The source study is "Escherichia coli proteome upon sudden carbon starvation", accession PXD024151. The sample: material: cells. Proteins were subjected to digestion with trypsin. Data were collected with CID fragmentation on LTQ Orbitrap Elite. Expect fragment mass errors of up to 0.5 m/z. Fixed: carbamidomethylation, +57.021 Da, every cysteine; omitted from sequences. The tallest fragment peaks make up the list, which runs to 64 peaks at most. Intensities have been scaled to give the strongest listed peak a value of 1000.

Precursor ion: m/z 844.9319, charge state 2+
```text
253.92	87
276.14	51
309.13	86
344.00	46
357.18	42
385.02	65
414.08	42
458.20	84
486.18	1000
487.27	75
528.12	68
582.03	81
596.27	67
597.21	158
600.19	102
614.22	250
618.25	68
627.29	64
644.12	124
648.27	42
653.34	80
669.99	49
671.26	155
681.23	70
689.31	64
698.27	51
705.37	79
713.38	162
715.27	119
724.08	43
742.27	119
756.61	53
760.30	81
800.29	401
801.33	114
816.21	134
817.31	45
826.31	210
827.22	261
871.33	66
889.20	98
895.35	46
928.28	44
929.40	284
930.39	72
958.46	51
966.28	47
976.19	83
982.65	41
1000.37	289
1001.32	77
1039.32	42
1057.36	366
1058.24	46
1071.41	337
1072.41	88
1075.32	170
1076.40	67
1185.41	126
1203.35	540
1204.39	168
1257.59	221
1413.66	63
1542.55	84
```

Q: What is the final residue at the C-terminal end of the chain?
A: Lysine [K].

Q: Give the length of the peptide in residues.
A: Residue count: 16.

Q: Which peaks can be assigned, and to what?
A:
276.14  y2
344.00  b4-NH3
414.08  b5-H2O
486.18  y4
487.27  y4+i
596.27  y5-H2O
597.21  y5-NH3
600.19  b6-H2O
614.22  y5
618.25  b6
671.26  b7-H2O
689.31  b7
713.38  y6
742.27  b8-H2O
760.30  b8
800.29  y7
801.33  y7+i
871.33  b9-H2O
889.20  b9
929.40  y8
930.39  y8+i
976.19  b10
1000.37  y9
1001.32  y9+i
1057.36  b11-H2O
1058.24  b11-H2O+i
1071.41  y10
1072.41  y10+i
1075.32  b11
1076.40  b11+i
1185.41  b12-H2O
1203.35  b12
1204.39  b12+i
1257.59  y11
1413.66  b14
1542.55  b15

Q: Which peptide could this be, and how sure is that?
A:
1) ATTSAWAAESVQPLEK (secure, 99%)

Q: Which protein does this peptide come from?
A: Ecotin (eco, Q8XE46), residues 14 to 29.

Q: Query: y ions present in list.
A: y2, y4, y5, y6, y7, y8, y9, y10 and y11.